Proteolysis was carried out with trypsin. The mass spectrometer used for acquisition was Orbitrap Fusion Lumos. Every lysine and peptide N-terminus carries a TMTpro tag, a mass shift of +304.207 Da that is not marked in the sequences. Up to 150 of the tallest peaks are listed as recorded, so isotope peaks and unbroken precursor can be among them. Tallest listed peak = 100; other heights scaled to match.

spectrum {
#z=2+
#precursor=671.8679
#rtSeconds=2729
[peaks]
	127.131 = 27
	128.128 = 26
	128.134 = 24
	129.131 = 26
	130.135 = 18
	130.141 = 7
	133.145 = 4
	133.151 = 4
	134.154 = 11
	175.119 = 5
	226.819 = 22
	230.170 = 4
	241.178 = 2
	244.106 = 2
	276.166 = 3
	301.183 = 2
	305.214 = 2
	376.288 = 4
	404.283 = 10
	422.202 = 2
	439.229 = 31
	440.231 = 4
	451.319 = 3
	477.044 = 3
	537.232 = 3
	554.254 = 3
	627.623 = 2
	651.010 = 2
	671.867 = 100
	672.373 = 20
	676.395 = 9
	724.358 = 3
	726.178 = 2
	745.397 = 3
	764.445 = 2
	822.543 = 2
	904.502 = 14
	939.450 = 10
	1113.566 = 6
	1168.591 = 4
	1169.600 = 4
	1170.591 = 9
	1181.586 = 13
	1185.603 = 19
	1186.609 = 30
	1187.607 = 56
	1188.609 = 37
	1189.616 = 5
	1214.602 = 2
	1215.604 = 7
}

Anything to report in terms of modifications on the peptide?
Modifications to report: none.

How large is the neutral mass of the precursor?
A neutral mass of 1341.721 Da follows from (m/z − 1.00728) × 2.

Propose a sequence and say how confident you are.
VSQGIDYTR (prob. 99%)

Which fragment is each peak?
- 671.867: precursor(2+)
- 439.229: y3
- 127.131: tag reporter
- 129.131: tag reporter
- 128.128: tag reporter
- 128.134: tag reporter
- 672.373: precursor(2+) iso1
- 130.135: tag reporter
- 904.502: b6
- 134.154: tag reporter
- 404.283: b1
- 939.450: y8
- 676.395: b4
- 130.141: tag reporter
- 175.119: y1
- 376.288: a1
- 133.151: tag reporter
- 133.145: tag reporter
- 440.231: y3 iso1
- 537.232: y4-17
- 724.358: y6
- 554.254: y4
- 276.166: y2
- 422.202: y3-17
- 305.214: intact tag

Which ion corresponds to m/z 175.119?
For m/z 175.119, the assignment is y1: the last residue (R), charge 1+.